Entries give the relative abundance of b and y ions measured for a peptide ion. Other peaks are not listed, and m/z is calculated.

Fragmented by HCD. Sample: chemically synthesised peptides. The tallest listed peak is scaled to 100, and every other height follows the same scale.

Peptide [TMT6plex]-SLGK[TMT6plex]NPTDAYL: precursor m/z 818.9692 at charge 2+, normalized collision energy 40
1320.736[1] y(10)
1271.736[2] b(8)
1207.652[1] y(9)
958.609[6] b(5)
844.566[3] b(4)
753.422[4] b(10)++
671.890[12] b(9)++
636.372[100] b(8)++
578.858[9] b(7)++
528.334[3] b(6)++
487.308[6] b(3)
479.808[26] b(5)++
430.286[9] b(2)
317.202[18] b(1)
295.165[3] y(2)

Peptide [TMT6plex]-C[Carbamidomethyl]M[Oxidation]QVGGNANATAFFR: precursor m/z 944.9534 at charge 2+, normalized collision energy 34
1352.671[13] y(13)
1248.566[3] b(10)
1224.612[24] y(12)
1177.529[3] b(9)
1125.544[74] y(11)
1068.522[14] y(10)
1063.486[9] b(8)
1011.501[5] y(9)
992.449[6] b(7)
897.458[13] y(8)
878.406[4] b(6)
826.421[19] y(7)
821.385[7] b(5)
764.363[29] b(4)
712.378[15] y(6)
665.295[28] b(3)
641.341[12] y(5)
540.293[24] y(4)
537.236[14] b(2)
469.256[16] y(3)
390.201[100] b(1)
322.187[14] y(2)
175.119[64] y(1)

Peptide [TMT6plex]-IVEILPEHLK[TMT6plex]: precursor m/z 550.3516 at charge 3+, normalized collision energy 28
1023.629[9] b(7)
852.514[14] y(5)
797.533[35] b(5)
755.461[5] y(4)
684.449[29] b(4)
653.900[2] y(9)++
637.390[6] b(9)++
626.419[13] y(3)
580.847[24] b(8)++
571.365[19] b(3)
539.845[4] y(7)++
489.360[38] y(2)
483.303[7] y(6)++
442.323[2] b(2)
426.761[100] y(5)++
378.234[3] y(4)++
376.276[33] y(1)
343.254[3] b(1)
313.713[57] y(3)++

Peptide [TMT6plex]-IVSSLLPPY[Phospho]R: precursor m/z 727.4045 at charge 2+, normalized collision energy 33
1279.690[4] b(9)
1111.555[30] y(9)
1012.486[21] y(8)
925.454[8] y(7)
842.555[82] b(6)
838.422[6] y(6)
729.471[44] b(5)
725.338[14] y(5)
616.387[17] b(4)
612.254[100] y(4)
529.355[11] b(3)
515.201[7] y(3)
442.323[25] b(2)
343.254[51] b(1)
175.119[24] y(1)

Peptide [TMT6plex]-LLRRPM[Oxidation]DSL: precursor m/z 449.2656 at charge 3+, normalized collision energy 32
564.331[62] b(7)++
506.818[12] b(6)++
456.338[12] b(2)
384.774[75] b(4)++
343.254[38] b(1)
306.723[25] b(3)++
219.134[62] y(2)
132.102[100] y(1)

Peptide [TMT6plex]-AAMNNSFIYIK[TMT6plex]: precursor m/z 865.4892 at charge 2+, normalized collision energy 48
965.471[13] b(7)
818.403[32] b(6)
765.507[4] y(4)
731.371[33] b(5)
652.423[13] y(3)
617.328[38] b(4)
503.285[37] b(3)
489.360[17] y(2)
376.276[50] y(1)
372.244[88] b(2)
301.207[100] b(1)

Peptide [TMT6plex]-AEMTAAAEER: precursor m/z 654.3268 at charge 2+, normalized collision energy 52
878.404[3] y(8)
875.449[1] b(7)
804.412[11] b(6)
747.363[2] y(7)
733.375[33] b(5)
662.338[48] b(4)
646.315[5] y(6)
575.278[4] y(5)
561.290[40] b(3)
504.241[5] y(4)
430.250[82] b(2)
374.185[1] y(7)++
304.162[51] y(2)
301.207[44] b(1)
288.143[1] y(5)++
175.119[100] y(1)

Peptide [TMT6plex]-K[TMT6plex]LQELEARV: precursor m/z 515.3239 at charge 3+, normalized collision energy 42
957.536[8] y(8)
844.452[6] y(7)
716.394[6] y(6)
635.892[16] b(7)++
600.374[63] b(6)++
587.428[2] b(1)
587.351[12] y(5)
535.852[39] b(5)++
479.310[100] b(4)++
474.267[5] y(4)
414.789[38] b(3)++
350.760[18] b(2)++
345.224[59] y(3)
294.218[30] b(1)++
274.187[15] y(2)
118.086[5] y(1)

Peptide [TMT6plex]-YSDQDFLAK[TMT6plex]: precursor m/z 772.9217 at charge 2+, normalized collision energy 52
838.378[60] b(5)
723.351[10] b(4)
707.465[5] y(4)
595.292[100] b(3)
560.397[9] y(3)
480.266[27] b(2)
447.313[30] y(2)
393.234[68] b(1)
376.276[54] y(1)

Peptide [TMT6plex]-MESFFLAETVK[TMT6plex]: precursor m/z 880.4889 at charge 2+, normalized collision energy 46
1184.586[4] b(8)
1055.543[9] b(7)
1036.624[1] y(7)
984.506[21] b(6)
889.556[3] y(6)
871.422[56] b(5)
776.472[9] y(5)
724.354[78] b(4)
705.434[8] y(4)
577.285[100] b(3)
576.392[18] y(3)
490.253[96] b(2)
475.344[21] y(2)
376.276[64] y(1)
361.211[67] b(1)